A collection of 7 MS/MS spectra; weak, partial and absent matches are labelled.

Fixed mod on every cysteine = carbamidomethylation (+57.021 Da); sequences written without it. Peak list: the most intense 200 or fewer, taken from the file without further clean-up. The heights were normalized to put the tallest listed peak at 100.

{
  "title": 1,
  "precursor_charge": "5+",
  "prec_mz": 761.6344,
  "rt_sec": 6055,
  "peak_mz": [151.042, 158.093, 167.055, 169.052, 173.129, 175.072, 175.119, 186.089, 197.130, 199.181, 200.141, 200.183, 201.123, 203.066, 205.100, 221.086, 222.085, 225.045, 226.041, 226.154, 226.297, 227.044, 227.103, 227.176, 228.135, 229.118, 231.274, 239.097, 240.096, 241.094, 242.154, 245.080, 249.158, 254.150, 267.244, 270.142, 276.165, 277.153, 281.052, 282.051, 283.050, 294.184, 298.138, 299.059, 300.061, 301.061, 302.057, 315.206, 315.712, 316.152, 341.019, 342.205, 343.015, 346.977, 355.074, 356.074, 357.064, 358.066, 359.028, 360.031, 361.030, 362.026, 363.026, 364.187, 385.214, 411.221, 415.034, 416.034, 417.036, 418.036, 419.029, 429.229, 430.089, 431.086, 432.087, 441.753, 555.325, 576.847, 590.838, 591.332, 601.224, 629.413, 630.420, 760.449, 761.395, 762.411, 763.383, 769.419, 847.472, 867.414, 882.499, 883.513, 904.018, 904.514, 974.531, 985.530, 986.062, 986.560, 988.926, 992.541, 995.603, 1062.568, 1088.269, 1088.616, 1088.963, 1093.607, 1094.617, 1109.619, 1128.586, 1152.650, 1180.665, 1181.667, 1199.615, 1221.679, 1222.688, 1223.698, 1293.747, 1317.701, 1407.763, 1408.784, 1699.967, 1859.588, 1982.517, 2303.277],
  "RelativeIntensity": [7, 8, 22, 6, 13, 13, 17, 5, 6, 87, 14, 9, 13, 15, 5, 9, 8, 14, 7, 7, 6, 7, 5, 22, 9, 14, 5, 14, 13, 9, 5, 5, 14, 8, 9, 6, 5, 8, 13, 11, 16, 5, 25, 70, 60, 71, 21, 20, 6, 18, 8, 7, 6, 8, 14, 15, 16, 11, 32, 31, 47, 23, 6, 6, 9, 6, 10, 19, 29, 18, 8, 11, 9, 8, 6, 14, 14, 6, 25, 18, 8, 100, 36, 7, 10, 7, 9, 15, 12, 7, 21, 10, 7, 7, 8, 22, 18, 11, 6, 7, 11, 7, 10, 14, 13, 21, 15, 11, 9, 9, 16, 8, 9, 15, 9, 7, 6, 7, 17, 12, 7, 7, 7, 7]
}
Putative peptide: IDLIRTLN(deam)IPVLTVIEWSQVHFLREIIEAMLK
Reliability: 35%
Precursor neutral mass: 3803.136 Da
Explained peaks: 201.123 a2, 229.118 b2, 342.205 b3, 1221.679 b21++

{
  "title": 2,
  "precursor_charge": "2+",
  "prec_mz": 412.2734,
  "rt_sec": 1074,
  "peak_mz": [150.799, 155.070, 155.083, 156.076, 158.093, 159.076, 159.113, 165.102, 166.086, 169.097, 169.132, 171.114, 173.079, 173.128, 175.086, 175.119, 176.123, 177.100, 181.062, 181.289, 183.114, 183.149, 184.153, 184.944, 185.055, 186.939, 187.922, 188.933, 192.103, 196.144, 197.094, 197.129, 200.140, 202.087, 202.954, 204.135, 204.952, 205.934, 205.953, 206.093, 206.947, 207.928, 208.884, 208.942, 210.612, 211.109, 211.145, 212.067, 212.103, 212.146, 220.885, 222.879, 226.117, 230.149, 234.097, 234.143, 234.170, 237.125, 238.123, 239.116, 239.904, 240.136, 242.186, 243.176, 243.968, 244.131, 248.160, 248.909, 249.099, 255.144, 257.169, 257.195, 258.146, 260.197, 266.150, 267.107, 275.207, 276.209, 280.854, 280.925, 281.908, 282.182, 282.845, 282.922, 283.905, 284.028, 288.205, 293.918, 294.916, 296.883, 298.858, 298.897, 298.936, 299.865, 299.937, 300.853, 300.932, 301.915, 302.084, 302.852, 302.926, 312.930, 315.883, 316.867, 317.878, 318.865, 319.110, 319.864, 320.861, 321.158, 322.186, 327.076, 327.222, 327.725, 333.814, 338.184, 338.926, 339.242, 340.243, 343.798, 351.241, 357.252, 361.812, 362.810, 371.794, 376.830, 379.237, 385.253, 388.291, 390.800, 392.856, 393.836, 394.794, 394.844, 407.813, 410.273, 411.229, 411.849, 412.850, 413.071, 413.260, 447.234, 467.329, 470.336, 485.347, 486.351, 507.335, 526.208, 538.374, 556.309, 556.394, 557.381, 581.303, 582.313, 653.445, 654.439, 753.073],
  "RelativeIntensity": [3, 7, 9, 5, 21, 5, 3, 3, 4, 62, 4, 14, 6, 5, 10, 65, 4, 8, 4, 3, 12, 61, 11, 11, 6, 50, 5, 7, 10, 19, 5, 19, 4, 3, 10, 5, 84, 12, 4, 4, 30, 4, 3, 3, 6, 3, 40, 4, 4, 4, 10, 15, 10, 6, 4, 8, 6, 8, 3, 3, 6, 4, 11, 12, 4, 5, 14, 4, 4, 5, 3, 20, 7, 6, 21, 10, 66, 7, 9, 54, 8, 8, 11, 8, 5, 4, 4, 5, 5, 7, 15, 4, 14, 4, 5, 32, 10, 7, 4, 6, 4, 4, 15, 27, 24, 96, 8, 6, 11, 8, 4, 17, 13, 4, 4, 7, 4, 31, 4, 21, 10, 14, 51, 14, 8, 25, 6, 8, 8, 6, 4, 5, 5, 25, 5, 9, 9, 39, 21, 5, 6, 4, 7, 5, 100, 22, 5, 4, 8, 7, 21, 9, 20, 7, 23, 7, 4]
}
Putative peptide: no reliable match
Precursor neutral mass: 822.532 Da

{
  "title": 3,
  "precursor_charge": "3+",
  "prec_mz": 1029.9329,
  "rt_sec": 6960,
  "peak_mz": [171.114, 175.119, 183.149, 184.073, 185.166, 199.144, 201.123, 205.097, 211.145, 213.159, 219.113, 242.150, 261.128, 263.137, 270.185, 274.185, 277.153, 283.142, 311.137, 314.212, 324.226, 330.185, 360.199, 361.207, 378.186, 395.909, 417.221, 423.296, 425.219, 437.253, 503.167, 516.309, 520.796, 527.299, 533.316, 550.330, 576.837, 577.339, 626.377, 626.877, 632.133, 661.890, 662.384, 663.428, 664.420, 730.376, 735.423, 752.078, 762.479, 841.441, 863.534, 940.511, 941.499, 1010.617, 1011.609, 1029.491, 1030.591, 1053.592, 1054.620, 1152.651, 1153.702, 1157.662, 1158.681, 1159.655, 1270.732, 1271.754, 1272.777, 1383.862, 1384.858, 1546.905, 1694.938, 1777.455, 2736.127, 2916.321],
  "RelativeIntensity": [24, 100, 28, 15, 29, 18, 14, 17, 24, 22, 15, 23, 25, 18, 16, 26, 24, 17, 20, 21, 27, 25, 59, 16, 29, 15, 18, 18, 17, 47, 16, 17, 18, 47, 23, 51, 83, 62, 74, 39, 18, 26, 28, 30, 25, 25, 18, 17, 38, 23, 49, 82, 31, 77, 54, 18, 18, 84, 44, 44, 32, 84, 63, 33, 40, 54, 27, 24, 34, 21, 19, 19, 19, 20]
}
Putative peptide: VLM(ox)LQEPLLVVAAFYILFFTVIIYVR via the M+1 peak
Reliability: 99%
Bond coverage: 18 of 25
Precursor neutral mass: 3086.777 Da (M+1 peak)
Explained peaks: 175.119 y1, 185.166 a2, 199.144 int VV, 201.123 int TV, 213.159 b2, 219.113 int AF, 242.150 int LQ, 263.137 int YV, 274.185 y2, 277.153 int YI, 283.142 int FY-CO, 311.137 int FY, 324.226 int PLL, 360.199 b3, 423.296 int PLLV, 437.253 y3, 533.316 y4-NH3, 550.330 y4, 663.428 y5, 730.376 b6, 762.479 y6, 863.534 y7, 940.511 b8, 1010.617 y8, 1053.592 b9, 1152.651 b10, 1157.662 y9, 1270.732 y10, 1383.862 y11, 1384.858 y11 13C, 1546.905 y12

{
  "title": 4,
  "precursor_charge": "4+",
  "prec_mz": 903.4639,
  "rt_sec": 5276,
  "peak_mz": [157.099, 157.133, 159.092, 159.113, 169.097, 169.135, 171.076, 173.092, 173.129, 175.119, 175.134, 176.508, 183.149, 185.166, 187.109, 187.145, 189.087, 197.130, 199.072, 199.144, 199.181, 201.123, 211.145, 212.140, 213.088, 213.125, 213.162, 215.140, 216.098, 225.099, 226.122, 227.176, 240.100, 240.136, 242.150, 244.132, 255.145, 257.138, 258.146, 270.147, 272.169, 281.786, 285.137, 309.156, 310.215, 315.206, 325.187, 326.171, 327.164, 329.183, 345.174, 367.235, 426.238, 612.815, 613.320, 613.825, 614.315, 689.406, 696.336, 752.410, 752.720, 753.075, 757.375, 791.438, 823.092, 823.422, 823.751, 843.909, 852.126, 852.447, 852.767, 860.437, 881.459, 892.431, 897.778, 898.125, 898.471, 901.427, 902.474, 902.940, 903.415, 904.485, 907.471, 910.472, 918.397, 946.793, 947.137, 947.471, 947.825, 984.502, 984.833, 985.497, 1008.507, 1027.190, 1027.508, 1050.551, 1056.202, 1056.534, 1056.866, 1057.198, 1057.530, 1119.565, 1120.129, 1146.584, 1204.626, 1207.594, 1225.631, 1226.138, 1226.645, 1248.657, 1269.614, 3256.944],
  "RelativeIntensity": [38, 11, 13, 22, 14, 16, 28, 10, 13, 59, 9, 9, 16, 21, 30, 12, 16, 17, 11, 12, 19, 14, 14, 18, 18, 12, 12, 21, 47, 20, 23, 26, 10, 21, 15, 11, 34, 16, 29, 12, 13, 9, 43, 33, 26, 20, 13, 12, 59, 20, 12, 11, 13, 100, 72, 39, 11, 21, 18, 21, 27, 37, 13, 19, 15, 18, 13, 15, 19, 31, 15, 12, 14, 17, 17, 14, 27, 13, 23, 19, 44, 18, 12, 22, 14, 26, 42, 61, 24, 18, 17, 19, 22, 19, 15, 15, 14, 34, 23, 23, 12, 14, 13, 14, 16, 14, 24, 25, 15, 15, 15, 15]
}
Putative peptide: GVTSVSQIFHSPDLAIRDTFVN(deam)ASRTLYSSSPR via the M+1 peak
Reliability: 85%
Bond coverage: 18 of 32
Precursor neutral mass: 3609.826 Da (M+1 peak)
Explained peaks: 157.099 b2, 175.119 y1, 240.136 b3-H2O, 255.145 y2-NH3, 258.146 b3, 272.169 y2, 326.171 int PDL, 327.164 b4-H2O, 329.183 int SQI, 345.174 b4, 426.238 b5-H2O, 612.815 y11++, 613.320 y11++ 13C, 613.825 y11++ 13C2, 696.336 y6, 752.410 y20+++, 823.092 y22+++, 823.422 y22+++ 13C, 823.751 y22+++ 13C2, 843.909 y15++, 892.431 y16-H2O++, 897.778 y24+++, 901.427 y16++, 910.472 y8, 946.793 y25+++, 984.502 y26+++, 984.833 y26+++ 13C, 1027.190 y27+++, 1027.508 y18-NH3++, 1056.202 y28+++, 1056.534 b10, 1057.530 b10 13C, 1119.565 y20-NH3++, 1207.594 y11-NH3, 1225.631 y22-NH3++, 1226.138 y22-NH3++ 13C, 1226.645 y22-NH3++ 13C2

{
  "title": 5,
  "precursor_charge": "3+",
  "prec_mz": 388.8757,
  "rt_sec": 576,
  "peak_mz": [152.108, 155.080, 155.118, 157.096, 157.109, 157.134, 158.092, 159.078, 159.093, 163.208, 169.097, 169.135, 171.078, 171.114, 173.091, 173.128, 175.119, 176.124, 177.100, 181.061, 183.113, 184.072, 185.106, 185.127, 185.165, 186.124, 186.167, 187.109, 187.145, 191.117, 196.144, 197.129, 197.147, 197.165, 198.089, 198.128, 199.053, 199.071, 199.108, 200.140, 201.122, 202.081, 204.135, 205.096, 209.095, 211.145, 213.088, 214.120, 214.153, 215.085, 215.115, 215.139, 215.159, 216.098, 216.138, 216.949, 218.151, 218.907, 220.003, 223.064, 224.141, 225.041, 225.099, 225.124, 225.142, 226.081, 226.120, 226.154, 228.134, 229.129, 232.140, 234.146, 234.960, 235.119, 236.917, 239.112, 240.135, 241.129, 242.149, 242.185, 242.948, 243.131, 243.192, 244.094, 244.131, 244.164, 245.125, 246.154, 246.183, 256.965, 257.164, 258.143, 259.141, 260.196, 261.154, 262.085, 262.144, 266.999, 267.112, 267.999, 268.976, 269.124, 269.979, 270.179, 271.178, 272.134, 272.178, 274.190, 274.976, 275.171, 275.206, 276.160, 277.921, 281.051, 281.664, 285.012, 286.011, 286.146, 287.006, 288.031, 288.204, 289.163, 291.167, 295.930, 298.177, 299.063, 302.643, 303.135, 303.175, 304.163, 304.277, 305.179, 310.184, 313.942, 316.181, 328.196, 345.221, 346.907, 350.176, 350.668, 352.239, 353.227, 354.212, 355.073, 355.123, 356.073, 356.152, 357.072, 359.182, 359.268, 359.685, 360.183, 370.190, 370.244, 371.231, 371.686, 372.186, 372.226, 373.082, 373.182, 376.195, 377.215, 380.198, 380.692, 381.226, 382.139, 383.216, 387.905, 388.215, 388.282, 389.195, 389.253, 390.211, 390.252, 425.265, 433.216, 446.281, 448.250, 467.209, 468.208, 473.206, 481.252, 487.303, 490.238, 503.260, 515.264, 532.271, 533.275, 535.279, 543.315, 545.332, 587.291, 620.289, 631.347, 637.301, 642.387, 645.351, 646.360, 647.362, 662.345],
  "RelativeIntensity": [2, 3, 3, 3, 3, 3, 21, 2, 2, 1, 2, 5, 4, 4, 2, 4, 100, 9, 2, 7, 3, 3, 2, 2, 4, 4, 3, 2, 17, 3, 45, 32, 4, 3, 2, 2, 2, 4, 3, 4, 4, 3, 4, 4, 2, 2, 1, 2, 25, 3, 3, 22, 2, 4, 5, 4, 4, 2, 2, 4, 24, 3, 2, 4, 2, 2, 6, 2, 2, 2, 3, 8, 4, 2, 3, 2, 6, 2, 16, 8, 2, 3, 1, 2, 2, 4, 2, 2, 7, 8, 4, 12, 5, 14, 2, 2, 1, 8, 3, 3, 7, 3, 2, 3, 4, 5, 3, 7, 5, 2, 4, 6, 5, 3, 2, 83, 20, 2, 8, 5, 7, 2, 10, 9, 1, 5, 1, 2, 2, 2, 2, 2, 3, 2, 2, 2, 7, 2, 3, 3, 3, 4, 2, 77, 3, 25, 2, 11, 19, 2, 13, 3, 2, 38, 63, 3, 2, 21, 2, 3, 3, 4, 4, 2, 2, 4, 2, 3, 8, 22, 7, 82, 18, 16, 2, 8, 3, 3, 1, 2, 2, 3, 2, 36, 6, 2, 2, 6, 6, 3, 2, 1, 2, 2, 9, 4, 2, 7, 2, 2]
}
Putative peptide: VASKAAFGGSGGR
Reliability: 98%
Mass error: +0.5 ppm
Bond coverage: 10 of 12
Precursor neutral mass: 1163.605 Da
Explained peaks: 157.109 y1-H2O, 158.092 y1-NH3, 159.093 y1-NH3 13C, 171.114 b2, 175.119 y1, 176.124 y1 13C, 215.115 y2-NH3, 232.140 y2, 240.135 b3-H2O, 258.143 b3, 272.134 y3-NH3, 289.163 y3, 376.195 y4, 433.216 y5, 473.206 y6-NH3, 490.238 y6, 533.275 y12++, 620.289 y7-NH3, 637.301 y7

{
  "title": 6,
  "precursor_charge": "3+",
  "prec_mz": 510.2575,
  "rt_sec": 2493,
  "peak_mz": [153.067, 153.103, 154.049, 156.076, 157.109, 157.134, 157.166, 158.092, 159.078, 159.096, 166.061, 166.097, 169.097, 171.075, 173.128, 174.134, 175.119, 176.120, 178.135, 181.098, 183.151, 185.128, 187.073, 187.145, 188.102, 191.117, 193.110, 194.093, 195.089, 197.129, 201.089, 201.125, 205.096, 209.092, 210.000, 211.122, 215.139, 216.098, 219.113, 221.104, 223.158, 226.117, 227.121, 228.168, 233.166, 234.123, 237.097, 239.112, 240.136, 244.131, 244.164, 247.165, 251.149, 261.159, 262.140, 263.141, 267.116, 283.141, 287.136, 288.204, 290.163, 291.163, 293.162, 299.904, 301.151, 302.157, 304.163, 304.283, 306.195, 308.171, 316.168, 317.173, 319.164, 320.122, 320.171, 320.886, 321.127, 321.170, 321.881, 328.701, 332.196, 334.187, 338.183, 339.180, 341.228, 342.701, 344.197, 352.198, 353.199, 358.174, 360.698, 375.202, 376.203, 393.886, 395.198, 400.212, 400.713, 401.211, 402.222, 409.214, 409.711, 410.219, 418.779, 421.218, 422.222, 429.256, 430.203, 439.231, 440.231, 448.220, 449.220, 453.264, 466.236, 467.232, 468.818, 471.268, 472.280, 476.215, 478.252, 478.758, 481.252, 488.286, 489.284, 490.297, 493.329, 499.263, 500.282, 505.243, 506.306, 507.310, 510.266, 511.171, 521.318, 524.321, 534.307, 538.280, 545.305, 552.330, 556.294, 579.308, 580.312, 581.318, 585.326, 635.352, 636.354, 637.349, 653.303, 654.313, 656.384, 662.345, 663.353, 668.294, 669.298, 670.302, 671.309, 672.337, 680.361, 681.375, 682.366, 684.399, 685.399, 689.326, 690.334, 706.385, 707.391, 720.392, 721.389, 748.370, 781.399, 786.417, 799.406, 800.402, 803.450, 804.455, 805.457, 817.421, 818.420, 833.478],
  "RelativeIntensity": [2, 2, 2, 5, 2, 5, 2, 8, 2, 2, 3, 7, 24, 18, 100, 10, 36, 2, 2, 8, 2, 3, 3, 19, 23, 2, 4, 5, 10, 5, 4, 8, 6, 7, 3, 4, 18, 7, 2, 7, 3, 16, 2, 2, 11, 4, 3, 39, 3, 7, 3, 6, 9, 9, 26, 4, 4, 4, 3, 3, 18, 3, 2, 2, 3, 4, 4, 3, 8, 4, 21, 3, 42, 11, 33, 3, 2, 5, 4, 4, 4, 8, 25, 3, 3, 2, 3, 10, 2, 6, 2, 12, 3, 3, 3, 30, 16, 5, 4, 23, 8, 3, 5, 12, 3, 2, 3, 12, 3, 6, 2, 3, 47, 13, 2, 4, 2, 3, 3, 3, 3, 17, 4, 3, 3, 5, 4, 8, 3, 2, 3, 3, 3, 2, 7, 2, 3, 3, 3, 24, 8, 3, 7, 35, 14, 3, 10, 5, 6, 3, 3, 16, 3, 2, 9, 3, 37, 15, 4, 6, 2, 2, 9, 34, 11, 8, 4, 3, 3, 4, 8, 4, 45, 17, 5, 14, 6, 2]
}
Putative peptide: ALRPM(ox)YIYGEGSR
Reliability: 35%
Precursor neutral mass: 1527.751 Da
Explained peaks: 157.109 y1-H2O, 157.134 a2, 158.092 y1-NH3, 159.096 y1-NH3 13C, 175.119 y1, 176.120 y1 13C, 185.128 b2, 216.098 y4-NH3++, 293.162 b5++, 341.228 b3, 430.203 y4-H2O, 448.220 y4, 449.220 y4 13C, 505.243 y5, 521.318 b5-CH4SO, 585.326 b5, 668.294 y6, 669.298 y6 13C, 670.302 y6 13C2, 720.392 a6, 721.389 a6 13C, 748.370 b6, 781.399 y7

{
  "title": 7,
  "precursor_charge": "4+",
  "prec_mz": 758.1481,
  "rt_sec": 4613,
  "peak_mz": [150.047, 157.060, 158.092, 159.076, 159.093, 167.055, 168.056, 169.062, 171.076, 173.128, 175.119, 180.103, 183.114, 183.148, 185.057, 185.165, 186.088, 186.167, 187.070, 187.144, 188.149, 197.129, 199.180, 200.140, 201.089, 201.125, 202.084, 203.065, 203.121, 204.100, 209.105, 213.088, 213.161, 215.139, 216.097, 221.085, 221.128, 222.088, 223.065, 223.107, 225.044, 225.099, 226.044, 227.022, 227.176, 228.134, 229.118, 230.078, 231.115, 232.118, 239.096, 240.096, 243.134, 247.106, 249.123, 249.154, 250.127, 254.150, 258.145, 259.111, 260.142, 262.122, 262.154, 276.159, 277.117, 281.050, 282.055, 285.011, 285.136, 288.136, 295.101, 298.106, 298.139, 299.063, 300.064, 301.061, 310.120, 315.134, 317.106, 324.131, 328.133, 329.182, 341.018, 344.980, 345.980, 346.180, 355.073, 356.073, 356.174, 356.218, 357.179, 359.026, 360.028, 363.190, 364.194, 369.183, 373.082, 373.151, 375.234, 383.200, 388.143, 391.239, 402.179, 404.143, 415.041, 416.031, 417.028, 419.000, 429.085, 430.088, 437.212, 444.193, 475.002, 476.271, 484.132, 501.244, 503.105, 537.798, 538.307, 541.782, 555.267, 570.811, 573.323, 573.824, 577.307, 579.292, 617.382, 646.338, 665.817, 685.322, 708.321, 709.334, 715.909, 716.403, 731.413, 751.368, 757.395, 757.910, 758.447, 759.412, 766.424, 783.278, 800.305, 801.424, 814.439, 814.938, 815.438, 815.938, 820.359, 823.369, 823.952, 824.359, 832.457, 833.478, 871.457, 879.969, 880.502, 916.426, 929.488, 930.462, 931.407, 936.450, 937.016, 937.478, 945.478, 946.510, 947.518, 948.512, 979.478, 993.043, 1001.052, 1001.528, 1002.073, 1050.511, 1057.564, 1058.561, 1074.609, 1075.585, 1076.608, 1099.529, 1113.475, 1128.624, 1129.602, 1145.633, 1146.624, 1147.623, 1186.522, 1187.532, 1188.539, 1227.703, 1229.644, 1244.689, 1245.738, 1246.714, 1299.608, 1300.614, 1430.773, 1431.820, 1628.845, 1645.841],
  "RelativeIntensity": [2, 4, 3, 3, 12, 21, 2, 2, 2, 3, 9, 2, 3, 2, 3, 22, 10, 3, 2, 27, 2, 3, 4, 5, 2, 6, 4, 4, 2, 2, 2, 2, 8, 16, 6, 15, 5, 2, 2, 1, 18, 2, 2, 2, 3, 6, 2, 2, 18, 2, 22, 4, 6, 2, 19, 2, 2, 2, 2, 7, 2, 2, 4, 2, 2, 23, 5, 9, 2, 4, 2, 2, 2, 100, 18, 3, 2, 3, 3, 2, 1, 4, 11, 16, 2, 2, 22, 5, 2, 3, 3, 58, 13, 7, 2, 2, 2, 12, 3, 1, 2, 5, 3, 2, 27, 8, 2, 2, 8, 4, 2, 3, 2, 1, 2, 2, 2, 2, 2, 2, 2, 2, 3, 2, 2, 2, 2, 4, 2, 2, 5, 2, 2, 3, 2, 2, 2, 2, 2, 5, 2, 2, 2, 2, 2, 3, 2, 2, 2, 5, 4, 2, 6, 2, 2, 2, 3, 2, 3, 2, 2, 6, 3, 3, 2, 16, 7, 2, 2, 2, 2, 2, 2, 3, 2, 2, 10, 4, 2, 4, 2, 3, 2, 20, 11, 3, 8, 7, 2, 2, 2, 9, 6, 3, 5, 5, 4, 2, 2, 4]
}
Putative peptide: VLSNN(deam)SDANLELINTWVAKNTNNKISR
Reliability: 25%
Competing matches: VLSN(deam)NSDANLELINTWVAKNTNNKISR, probability 25%; VLSNNSDAN(deam)LELINTWVAKNTNNKISR, probability 20%; VLSNNSDANLELIN(deam)TWVAKNTNNKISR, probability 15%
Precursor neutral mass: 3028.563 Da
Explained peaks, assuming the first: 158.092 y1-NH3, 159.093 imm. W, 175.119 y1, 185.165 a2, 186.167 a2 13C, 213.161 b2, 262.154 y2, 375.234 y3, 537.798 y9++, 573.323 y10++, 573.824 y10++ 13C, 617.382 y5, 715.909 y12++, 731.413 y6, 766.424 y13++, 814.439 y7-H2O, 814.938 y14-NH3++, 815.438 y14-NH3++ 13C, 815.938 y14-NH3++ 13C2, 832.457 y7, 871.457 y15-NH3++, 879.969 y15++, 929.488 y8-NH3, 946.510 y8, 947.518 y8 13C, 1001.052 y17++, 1057.564 y9-NH3, 1058.561 y9-NH3 13C, 1074.609 y9, 1128.624 y10-NH3, 1145.633 y10, 1244.689 y11, 1430.773 y12, 1628.845 y14-NH3, 1645.841 y14

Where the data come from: Sample: Homo sapiens. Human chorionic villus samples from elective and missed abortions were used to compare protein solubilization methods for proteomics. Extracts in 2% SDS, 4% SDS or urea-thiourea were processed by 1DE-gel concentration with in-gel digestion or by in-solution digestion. Proteins were proteolysed with trypsin. Instrument | Q Exactive.